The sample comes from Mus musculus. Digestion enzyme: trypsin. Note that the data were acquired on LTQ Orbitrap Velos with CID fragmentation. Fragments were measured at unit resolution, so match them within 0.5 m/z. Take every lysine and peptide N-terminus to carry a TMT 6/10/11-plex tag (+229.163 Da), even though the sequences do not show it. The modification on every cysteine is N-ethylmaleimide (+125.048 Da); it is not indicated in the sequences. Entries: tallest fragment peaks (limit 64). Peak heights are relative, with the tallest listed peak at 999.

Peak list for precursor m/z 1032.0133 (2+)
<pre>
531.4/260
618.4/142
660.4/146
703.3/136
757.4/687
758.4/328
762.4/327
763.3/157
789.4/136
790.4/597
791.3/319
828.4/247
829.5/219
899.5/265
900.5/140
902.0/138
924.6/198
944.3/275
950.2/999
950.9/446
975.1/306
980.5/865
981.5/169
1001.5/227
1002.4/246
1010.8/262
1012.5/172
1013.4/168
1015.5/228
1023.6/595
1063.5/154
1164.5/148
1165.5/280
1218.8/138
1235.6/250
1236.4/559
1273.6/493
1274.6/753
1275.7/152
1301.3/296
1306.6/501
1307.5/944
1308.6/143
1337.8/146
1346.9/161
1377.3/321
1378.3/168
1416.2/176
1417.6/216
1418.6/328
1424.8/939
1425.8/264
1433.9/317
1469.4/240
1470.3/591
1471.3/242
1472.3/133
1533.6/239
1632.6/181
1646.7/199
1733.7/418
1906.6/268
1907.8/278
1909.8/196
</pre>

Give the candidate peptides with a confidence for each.
TSCGSPNYAAPEVISGR
Probability: 99%

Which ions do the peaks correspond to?
y7 (757.4), b5 (790.4), b10 (1306.6), y12 (1273.6), y7 13C (758.4), a5 (762.4), b5 13C (791.3), y9 (899.5), y5 (531.4), b9 (1235.6), y8 (828.4), b7 (1001.5), y14 (1417.6), b8 (1164.5), y6 (660.4), a3 (618.4), y9 13C (900.5), b4 (703.3)

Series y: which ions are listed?
y5, y6, y7, y8, y9, y12 and y14.

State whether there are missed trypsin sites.
No missed cleavages.

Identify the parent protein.
5'-AMP-activated protein kinase catalytic subunit alpha-2 (Prkaa2, Q8BRK8), residues 172 to 188 (other genes whose proteins hold it: 2).

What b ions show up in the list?
b4, b5, b7, b8, b9 and b10.